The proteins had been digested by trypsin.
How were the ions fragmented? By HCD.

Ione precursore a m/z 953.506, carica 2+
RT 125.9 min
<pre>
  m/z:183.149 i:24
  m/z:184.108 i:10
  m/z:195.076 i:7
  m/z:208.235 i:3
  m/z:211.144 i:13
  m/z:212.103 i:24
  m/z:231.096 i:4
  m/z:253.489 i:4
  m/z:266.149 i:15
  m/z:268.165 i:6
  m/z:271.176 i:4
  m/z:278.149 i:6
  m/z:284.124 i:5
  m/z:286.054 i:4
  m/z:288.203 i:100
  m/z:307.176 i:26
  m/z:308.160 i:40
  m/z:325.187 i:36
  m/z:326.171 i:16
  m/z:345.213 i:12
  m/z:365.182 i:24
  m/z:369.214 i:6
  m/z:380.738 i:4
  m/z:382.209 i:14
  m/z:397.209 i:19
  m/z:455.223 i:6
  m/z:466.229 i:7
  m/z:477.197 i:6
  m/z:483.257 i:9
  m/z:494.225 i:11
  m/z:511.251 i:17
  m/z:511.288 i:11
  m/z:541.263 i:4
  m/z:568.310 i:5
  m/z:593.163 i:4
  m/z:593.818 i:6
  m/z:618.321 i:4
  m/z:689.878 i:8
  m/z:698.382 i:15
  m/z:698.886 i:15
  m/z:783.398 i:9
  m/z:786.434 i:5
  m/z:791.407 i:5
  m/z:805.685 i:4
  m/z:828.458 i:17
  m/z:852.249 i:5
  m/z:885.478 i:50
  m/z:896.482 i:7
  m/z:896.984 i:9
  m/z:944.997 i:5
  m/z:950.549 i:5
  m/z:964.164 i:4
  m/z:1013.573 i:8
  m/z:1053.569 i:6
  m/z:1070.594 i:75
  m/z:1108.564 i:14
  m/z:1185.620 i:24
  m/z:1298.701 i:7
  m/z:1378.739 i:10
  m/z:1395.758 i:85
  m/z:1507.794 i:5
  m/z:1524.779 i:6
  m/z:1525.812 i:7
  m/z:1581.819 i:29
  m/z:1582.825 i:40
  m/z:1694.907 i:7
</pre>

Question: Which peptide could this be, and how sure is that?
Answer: NPLGEPIDGKGPINTDIR
Estimated confidence: 0.99

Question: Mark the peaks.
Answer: y2 at 288.20, y5 at 618.32, y7 at 828.46, y8 at 885.48, y9 at 1013.57, y10 at 1070.59, y11 at 1185.62, y12 at 1298.70, y13 at 1395.76, y13++ at 698.38, y15 at 1581.82, y15++ at 791.41, y16 at 1694.91, y17++ at 896.48, b2 at 212.10, b3 at 325.19, b4 at 382.21, b5 at 511.25, y2-NH3 at 271.18, y10-NH3 at 1053.57, y13-NH3 at 1378.74, b2-NH3 at 195.08, b3-H2O at 307.18, b3-NH3 at 308.16, b4-NH3 at 365.18, b5-NH3 at 494.23, a2 at 184.11, a5 at 483.26, precursor-NH3++ at 945.00, int(PL-CO) at 183.15, int(PL) at 211.14, int(PLG) at 268.17, int(GEP) at 284.12, int(PID) at 326.17, int(PLGE) at 397.21, int(PIDGK) at 511.29, int(PINTD) at 541.26, int(PIDGKG) at 568.31, y13++ isotope at 698.89, y17++ isotope at 896.98, y15 isotope at 1582.83

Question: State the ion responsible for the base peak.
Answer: The peak at m/z 288.203 comes from y2, that is, the last 2 residues (IR), charge 1+.